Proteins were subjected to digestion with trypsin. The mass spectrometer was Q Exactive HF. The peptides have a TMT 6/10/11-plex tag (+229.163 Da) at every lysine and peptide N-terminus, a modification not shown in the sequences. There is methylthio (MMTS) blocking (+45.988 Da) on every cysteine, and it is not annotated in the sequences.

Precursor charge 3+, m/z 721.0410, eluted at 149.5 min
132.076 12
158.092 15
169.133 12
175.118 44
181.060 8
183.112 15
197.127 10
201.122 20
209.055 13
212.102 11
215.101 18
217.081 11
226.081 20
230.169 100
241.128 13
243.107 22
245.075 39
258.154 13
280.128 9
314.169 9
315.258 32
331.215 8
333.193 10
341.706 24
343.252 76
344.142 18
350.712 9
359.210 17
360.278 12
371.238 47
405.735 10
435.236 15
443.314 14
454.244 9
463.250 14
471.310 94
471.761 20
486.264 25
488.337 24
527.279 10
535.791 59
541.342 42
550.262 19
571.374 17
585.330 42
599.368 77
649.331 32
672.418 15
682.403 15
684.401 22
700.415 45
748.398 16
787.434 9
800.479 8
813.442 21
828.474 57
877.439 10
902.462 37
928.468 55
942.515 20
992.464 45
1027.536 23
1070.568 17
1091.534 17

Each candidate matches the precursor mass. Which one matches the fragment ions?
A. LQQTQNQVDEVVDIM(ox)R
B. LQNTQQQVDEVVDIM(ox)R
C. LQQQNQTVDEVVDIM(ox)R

Pick A, LQQTQNQVDEVVDIM(ox)R.

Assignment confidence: 0.99
Peak annotations:
| m/z | ion |
|---|---|
| 175.118 | y1 |
| 435.236 | y3 |
| 550.262 | y4 |
| 649.331 | y5 |
| 748.398 | y6 |
| 877.439 | y7 |
| 992.464 | y8 |
| 1091.534 | y9 |
| 343.252 | b1 |
| 471.310 | b2 |
| 599.368 | b3 |
| 700.415 | b4 |
| 828.474 | b5 |
| 942.515 | b6 |
| 1070.568 | b7 |
| 158.092 | y1-NH3 |
| 258.154 | y2-CH4SO |
| 371.238 | y3-CH4SO |
| 486.264 | y4-CH4SO |
| 585.330 | y5-CH4SO |
| 684.401 | y6-CH4SO |
| 813.442 | y7-CH4SO |
| 928.468 | y8-CH4SO |
| 1027.536 | y9-CH4SO |
| 682.403 | b4-H2O |
| 315.258 | a1 |
| 443.314 | a2 |
| 571.374 | a3 |
| 672.418 | a4 |
| 800.479 | a5 |
| 215.101 | internal-VD |
| 217.081 | internal-DE-CO |
| 243.107 | internal-QN |
| 245.075 | internal-DE |
| 314.169 | internal-VVD |
| 344.142 | internal-VDE |
| 230.169 | intact tag |